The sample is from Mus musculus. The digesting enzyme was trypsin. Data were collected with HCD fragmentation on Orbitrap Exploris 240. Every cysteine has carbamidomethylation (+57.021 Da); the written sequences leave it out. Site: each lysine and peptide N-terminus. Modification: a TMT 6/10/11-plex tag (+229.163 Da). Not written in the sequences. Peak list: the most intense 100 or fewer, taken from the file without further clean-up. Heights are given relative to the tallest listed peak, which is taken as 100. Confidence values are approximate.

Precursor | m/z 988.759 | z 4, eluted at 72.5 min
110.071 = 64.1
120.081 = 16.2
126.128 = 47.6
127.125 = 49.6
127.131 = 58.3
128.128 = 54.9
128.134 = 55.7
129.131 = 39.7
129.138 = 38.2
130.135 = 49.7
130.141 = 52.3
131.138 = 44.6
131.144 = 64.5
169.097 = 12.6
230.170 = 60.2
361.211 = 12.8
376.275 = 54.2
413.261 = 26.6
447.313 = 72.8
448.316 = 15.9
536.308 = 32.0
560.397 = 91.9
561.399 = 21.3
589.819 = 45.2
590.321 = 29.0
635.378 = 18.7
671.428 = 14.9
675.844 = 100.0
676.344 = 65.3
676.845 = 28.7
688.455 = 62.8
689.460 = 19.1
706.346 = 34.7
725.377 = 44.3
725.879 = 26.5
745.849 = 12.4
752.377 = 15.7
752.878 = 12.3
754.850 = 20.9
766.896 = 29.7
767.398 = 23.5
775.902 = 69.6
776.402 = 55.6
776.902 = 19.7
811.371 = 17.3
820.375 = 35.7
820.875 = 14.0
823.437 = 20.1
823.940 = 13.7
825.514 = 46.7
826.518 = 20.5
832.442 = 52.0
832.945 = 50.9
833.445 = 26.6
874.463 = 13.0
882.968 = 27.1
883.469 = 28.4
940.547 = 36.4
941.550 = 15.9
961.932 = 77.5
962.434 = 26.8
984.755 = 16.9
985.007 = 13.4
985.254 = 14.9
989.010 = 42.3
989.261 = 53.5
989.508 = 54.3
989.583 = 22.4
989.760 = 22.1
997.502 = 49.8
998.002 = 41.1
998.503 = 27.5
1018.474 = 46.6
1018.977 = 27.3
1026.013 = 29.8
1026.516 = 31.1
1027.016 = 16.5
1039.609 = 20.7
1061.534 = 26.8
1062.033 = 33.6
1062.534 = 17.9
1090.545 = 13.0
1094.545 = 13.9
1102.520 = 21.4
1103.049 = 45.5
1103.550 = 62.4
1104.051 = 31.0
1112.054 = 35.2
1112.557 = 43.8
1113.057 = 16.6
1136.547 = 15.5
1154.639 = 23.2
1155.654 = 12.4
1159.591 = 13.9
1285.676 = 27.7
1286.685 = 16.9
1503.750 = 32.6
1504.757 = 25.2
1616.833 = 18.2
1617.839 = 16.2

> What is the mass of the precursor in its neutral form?
With 1.00728 as the proton mass, (m/z − 1.00728) × 4 = 3951.007 Da.

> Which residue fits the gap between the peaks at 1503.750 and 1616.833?
The step is 113.083; leucine or isoleucine (L/I) has residue mass 113.084 and matches it.

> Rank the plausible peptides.
#1 MMVDKDGDVTITNDGATILSMMDVDHQIAK | 99%

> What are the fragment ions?
675.844 = b8 2+ | 560.397 = y3 | 447.313 = y2 | 775.902 = b10 2+ | 676.344 = b8 2+ isotope | 131.144 = tag reporter | 110.071 = immonium H | 688.455 = y4 | 1103.550 = b17-H2O 2+ isotope | 230.170 = tag ion | 127.131 = tag reporter | 128.134 = tag reporter | 776.402 = b10 2+ isotope | 128.128 = tag reporter | 376.275 = y1 | 130.141 = tag reporter | 832.442 = b11 2+ | 832.945 = b11 2+ isotope | 997.502 = b14 2+ | 130.135 = tag reporter | 127.125 = tag reporter | 126.128 = tag reporter | 825.514 = y5 | 1103.049 = b17-H2O 2+ | 589.819 = b6 2+ | 131.138 = tag reporter | 725.377 = b9 2+ | 1112.557 = b17 2+ isotope | 998.002 = b14 2+ isotope | 129.131 = tag reporter | 129.138 = tag reporter | 940.547 = y6 | 1112.054 = b17 2+ | 706.346 = b4 | 1062.033 = b16 2+ isotope | 1503.750 = y11 | 1026.516 = b15 2+ isotope | 1104.051 = b17-H2O 2+ 2nd isotope | 1026.013 = b15 2+ | 766.896 = b10-H2O 2+ | 590.321 = b6 2+ isotope | 676.845 = b8 2+ 2nd isotope | 883.469 = b12 2+ isotope | 1285.676 = y9 | 998.503 = b14 2+ 2nd isotope | 882.968 = b12 2+ | 1061.534 = b16 2+ | 413.261 = y5 2+ | 833.445 = b11 2+ 2nd isotope | 725.879 = b9 2+ isotope | 1504.757 = y11 isotope | 767.398 = b10-H2O 2+ isotope | 1154.639 = y8 | 561.399 = y3 isotope | 1039.609 = y7 | 826.518 = y5 isotope | 823.437 = b11-H2O 2+ | 776.902 = b10 2+ 2nd isotope | 689.460 = y4 isotope | 1616.833 = y12 | 1062.534 = b16 2+ 2nd isotope | 1286.685 = y9 isotope | 1113.057 = b17 2+ 2nd isotope | 1027.016 = b15 2+ 2nd isotope | 1617.839 = y12 isotope | 941.550 = y6 isotope | 448.316 = y2 isotope | 752.377 = y11 2+ | 671.428 = y4-NH3 | 1159.591 = b18-H2O 2+ | 1094.545 = y18 2+ | 823.940 = b11-H2O 2+ isotope | 361.211 = b1 | 752.878 = y11 2+ isotope

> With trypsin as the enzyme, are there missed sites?
1 missed: after K5.

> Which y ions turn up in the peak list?
y1, y2, y3, y4, y5, y6, y7, y8, y9, y11, y12 and y18.